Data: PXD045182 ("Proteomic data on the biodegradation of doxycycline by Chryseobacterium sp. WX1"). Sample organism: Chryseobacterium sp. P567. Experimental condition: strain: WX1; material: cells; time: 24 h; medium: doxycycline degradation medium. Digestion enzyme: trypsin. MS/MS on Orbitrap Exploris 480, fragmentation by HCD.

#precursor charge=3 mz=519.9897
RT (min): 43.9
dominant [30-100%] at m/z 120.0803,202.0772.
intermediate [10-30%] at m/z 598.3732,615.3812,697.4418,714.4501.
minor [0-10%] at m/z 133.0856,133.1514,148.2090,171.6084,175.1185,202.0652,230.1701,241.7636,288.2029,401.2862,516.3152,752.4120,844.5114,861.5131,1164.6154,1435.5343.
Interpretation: (tmt)-LPSAVFVVDILR (confident, 99%)
Chemical formula: C71[13C]4H125N16[15N]O18 | Precursor error: -1.3 ppm | Share of listed intensity explained: 52% | Bond coverage: 8 of 11 | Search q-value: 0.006 | From protein: Small ribosomal subunit protein uS2 (rpsB, A0A411DHX8) | Neutral mass: 1556.947 Da | Stretches of unproven order: L1-A4
Explained peaks:
120.0803: immonium F
598.3732: b4
615.3812: y5
697.4418: b5
714.4501: y6
230.1701: intact tag
175.1185: y1
861.5131: y7
288.2029: y2
401.2862: y3
516.3152: y4
844.5114: b6